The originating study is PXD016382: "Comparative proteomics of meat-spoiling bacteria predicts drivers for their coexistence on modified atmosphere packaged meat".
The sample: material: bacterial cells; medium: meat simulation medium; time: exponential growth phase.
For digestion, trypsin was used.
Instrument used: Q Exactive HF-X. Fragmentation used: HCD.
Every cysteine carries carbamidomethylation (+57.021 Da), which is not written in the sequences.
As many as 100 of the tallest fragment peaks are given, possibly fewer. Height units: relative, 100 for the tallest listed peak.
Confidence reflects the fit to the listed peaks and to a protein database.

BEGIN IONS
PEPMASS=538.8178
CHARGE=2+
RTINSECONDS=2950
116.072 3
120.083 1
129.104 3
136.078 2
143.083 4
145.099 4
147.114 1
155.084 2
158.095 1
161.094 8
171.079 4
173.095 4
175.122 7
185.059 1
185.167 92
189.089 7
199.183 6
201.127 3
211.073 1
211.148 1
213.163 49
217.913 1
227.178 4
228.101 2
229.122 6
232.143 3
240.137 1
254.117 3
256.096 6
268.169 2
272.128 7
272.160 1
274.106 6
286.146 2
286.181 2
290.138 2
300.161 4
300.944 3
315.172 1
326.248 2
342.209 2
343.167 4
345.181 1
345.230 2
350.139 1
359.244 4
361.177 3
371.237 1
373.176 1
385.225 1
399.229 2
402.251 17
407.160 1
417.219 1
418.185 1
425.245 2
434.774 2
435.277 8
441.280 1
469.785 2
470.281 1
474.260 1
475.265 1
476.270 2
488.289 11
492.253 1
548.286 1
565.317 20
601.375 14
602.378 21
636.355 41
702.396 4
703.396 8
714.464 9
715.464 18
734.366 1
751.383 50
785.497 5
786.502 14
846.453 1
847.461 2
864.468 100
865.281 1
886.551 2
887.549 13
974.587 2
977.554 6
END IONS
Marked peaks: y1 +R = 175.12; y2 +G = 232.14; y3 +L = 345.23; y4 +G = 402.25; y5 +Y = 565.32; y6 +A = 636.36; y7 +D = 751.38; y8 +L = 864.47; y9 +I = 977.55; b2 +VI = 213.16; b3 +L = 326.25; b4 +D = 441.28; y1-NH3 = 158.10; y4-NH3 = 385.23; y5-NH3 = 548.29; y8-H2O = 846.45; a2 = 185.17; internal-IL-CO = 199.18; internal-LD-CO = 201.13; internal-IL = 227.18; internal-LD = 229.12; internal-LDA = 300.16; internal-ILD = 342.21; internal-DAY = 350.14; internal-DAYG = 407.16; imm Y = 136.08
Candidate: VILDAYGLGR
Match confidence: 99%
PTMs: none; Theoretical neutral mass: 1075.6026 Da; Precursor error: +17.1 ppm; Bond coverage: 9 of 9; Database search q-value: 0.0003; From protein: Endoribonuclease YbeY (ybeY, A0AAW8R7S6); Residues: 149-158; Precursor neutral mass: 1075.621 Da
Further peaks fit a co-eluting peptide: TSTALIEALR [z=2] - b2 = 189.09; b3 = 290.14; y3 = 359.24; b4 = 361.18; b5 = 474.26; y4 = 488.29; y5 = 601.38; y6 = 714.46; y7 = 785.50; y8 = 886.55